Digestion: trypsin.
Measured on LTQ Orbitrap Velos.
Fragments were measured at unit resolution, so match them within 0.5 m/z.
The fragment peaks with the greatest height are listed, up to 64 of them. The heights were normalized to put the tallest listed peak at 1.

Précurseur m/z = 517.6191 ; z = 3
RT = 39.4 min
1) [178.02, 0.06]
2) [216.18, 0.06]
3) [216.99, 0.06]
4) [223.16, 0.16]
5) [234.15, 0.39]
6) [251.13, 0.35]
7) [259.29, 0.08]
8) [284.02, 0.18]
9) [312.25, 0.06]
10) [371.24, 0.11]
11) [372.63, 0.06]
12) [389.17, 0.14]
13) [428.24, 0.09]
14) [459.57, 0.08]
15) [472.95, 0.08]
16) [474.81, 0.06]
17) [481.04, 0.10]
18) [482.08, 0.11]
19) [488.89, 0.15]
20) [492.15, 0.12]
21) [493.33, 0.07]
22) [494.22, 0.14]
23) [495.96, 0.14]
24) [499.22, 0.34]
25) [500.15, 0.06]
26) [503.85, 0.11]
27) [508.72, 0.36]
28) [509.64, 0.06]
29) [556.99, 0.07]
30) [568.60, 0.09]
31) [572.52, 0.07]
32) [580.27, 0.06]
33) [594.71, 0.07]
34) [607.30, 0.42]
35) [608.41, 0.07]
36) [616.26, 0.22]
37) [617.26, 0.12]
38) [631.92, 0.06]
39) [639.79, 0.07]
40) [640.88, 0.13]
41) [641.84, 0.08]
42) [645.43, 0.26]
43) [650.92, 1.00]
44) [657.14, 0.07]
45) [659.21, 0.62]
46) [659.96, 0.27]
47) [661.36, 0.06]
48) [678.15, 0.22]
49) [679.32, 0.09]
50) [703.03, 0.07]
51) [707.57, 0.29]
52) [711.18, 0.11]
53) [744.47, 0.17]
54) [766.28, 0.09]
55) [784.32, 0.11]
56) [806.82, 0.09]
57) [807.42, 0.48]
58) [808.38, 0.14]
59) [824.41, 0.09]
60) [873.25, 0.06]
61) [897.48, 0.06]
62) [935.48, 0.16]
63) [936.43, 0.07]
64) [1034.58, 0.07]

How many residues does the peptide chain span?
The peptide is 14 residues long.

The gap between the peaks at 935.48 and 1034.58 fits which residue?
Observed difference: 99.10. Matching residue: valine (V). Residue mass: 99.07.

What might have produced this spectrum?
HLGWLAEKVPGESK, probability 99%

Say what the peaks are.
mz,ion
216.18,y2-H2O+
223.16,a2+
234.15,y2+
251.13,b2+
259.29,y5++
372.63,y7++
428.24,y8-H2O++ or y12-H2O+++
472.95,y9++
494.22,b4+
499.22,y5-H2O+
500.15,y5-H2O+ isotope
508.72,b9-H2O++
594.71,b11++
607.30,b5+
608.41,b5+ isotope
616.26,y6+
650.92,y12++
659.21,b12++
703.03,b13++
707.57,y13++
744.47,y7+
807.42,b7+
808.38,b7+ isotope
935.48,b8+
936.43,b8+ isotope
1034.58,b9+

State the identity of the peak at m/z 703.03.
Peak m/z 703.03 -> b13++: the first 13 residues (HLGWLAEKVPGES), charge 2+.

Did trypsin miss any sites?
1, on the C-terminal side of K8.

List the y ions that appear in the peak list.
y2, y5, y6, y7, y9, y12 and y13.